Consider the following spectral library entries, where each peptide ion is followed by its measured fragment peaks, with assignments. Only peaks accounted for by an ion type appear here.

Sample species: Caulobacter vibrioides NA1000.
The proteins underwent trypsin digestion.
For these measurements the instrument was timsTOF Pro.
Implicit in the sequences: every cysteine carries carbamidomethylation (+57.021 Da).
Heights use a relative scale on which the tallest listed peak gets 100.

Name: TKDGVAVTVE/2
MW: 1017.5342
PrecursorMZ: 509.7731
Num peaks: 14
230.15 8 b2
247.13 12 y2
254.15 8 int(AVT-H2O)
272.16 12 int(AVT)
400.22 14 int(KDGV)
501.26 35 b5
554.29 15 b6-H2O
572.30 27 b6
653.35 11 b7-H2O
671.37 100 b7
744.42 9 a8
754.40 51 b8-H2O
772.42 83 b8
871.48 22 b9
Conf.: 99%